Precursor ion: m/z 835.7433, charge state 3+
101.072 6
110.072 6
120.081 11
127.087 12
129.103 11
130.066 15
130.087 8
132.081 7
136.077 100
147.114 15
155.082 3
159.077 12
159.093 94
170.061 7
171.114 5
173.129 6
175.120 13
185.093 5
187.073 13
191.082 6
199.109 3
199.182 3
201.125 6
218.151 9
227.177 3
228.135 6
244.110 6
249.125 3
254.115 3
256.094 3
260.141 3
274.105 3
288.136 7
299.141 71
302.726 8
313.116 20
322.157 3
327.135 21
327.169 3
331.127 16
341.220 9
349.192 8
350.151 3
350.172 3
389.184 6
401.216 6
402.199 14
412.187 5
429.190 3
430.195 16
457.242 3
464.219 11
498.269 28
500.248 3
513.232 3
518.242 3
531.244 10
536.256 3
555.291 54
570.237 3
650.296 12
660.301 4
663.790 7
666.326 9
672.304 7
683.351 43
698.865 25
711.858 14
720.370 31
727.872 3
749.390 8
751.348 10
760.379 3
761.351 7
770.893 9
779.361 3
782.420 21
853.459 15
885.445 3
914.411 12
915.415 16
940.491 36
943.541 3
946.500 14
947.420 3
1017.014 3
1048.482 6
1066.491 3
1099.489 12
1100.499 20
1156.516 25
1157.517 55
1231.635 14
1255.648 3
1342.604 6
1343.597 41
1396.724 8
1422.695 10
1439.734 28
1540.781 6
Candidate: DASGVTFTWTPSSGK(carb)SAVQGPPER [almost certain, 99%]
Monoisotopic mass: 2504.1932 Da
Precursor mass error: +5.9 ppm
Share of listed intensity explained: 50%
Protein: Immunoglobulin heavy constant alpha 1 (IGHA1, P01876)
Organism: Homo sapiens
Measured neutral mass: 2504.208 Da
Assigned peaks:
immonium Q	101.072
immonium F	120.081
internal GP-CO	127.087
internal GP	155.082
a2	159.077
immonium W	159.093
internal AV	171.114
internal VT-CO	173.129
y1	175.120
internal PS	185.093
b2	187.073
internal TP	199.109
internal VT	201.125
internal VQ	228.135
internal TF	249.125
b3-H2O	256.094
internal TW-CO	260.141
b3	274.105
internal TW	288.136
b4-H2O	313.116
b4	331.127
internal TFT	350.172
internal TWT	389.184
y3	401.216
a5	402.199
b5-H2O	412.187
b5	430.195
y4	498.269
internal PSSGK(carb)	500.248
b6-H2O	513.232
b6	531.244
internal TFTW	536.256
y5	555.291
b7-H2O	660.301
y6-NH3	666.326
y6	683.351
y14-NH3++	711.858
y14++	720.370
b8-H2O	761.351
y15++	770.893
b8	779.361
y7	782.420
y8	853.459
y9	940.491
b10-H2O	1048.482
b10	1066.491
y12	1255.648
y14-NH3	1422.695
y14	1439.734
y15	1540.781

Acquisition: In terms of species, the sample is from Homo sapiens. Digestion: trypsin. The fragmentation method was HCD.